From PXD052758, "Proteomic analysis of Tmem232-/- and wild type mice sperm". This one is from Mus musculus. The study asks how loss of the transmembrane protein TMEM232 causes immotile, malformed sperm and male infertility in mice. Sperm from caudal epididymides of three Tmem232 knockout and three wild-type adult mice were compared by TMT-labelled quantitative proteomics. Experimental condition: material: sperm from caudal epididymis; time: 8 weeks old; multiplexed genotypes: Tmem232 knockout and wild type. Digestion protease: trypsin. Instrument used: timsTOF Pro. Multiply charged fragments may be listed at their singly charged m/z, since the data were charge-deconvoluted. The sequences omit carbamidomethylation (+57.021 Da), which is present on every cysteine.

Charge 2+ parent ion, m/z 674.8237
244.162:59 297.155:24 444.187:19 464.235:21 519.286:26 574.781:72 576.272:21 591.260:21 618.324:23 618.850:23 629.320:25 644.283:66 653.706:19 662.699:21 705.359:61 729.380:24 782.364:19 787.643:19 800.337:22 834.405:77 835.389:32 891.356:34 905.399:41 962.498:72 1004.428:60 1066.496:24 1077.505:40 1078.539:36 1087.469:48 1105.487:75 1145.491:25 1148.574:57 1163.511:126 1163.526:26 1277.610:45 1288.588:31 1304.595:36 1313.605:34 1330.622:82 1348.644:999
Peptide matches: {"AEADKESCLTPK": "99%"}
Modified residues: only the fixed ones; Precursor mass error: -0.9 ppm; Bond coverage: 10 of 11; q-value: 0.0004; Order not shown by the fragments: P11-K12
Peak annotations: 244.162 y2, 618.324 y5, 705.359 y6, 834.405 y7, 962.498 y8, 1077.505 y9, 1148.574 y10, 574.781 y10(2+), 1277.610 y11, 644.283 b6, 891.356 b8, 1004.428 b9, 1105.487 b10, 1087.469 b10-H2O, 1348.644 p